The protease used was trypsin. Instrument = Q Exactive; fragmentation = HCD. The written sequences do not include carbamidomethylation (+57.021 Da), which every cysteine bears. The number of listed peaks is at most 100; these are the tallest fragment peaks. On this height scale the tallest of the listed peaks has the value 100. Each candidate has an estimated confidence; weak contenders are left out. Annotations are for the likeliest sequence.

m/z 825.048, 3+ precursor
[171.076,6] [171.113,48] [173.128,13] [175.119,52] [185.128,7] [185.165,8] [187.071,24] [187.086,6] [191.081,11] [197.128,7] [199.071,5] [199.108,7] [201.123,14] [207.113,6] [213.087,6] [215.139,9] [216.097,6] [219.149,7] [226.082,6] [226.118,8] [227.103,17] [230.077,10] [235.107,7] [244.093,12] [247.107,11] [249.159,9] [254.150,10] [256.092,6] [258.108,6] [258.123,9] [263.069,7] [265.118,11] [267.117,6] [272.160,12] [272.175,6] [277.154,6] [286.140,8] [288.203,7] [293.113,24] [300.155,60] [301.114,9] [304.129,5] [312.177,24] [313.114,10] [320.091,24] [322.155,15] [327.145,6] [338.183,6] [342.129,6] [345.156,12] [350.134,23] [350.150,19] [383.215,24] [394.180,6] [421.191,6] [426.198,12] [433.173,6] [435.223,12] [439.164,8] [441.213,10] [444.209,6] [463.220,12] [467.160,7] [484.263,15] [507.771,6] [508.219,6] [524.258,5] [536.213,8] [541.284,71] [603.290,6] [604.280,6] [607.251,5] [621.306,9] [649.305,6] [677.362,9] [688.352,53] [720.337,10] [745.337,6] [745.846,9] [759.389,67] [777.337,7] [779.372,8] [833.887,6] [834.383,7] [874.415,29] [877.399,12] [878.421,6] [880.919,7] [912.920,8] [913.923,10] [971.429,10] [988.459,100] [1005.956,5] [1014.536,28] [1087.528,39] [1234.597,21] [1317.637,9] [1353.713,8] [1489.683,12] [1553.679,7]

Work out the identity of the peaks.
171.113 [b2], 173.128 [internal-SL-CO], 175.119 [y1], 187.071 [internal-GE], 201.123 [internal-SL], 230.077 [internal-ND], 258.123 [internal-WA], 263.069 [internal-DM[Oxidation]], 265.118 [internal-EY-CO], 272.160 [a3], 286.140 [internal-LGD], 293.113 [internal-EY], 300.155 [b3], 301.114 [internal-NDA], 312.177 [y2], 320.091 [internal-GDM[Oxidation]], 322.155 [internal-YW-CO], 327.145 [internal-WAS-H2O], 345.156 [internal-WAS], 350.134 [internal-GEY], 350.150 [internal-YW], 383.215 [y3], 394.180 [internal-M[Oxidation]FV], 433.173 [internal-LGDM[Oxidation]], 435.223 [a4], 463.220 [b4], 467.160 [internal-GDM[Oxidation]F], 484.263 [y4], 508.219 [internal-YWAS], 524.258 [y5-NH3], 536.213 [internal-GEYW], 541.284 [y5], 688.352 [y6], 720.337 [b6], 759.389 [y7], 777.337 [y14^2], 833.887 [y15^2], 834.383 [y15^2+i], 874.415 [y8], 877.399 [y16^2], 880.919 [y17-CH4SO^2], 912.920 [y17^2], 971.429 [y9-NH3], 988.459 [y9], 1005.956 [y18^2], 1087.528 [y10], 1234.597 [y11], 1317.637 [y12-CH4SO], 1489.683 [y14-CH4SO], 1553.679 [y14]

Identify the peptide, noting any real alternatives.
* LGEYWASLGDM[Oxidation]FVNDAFGTAHR [almost certain, 99%]

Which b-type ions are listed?
b2, b3, b4 and b6.

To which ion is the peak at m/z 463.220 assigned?
The identity of the m/z 463.220 peak is b4: the first 4 residues (LGEY), charge 1+.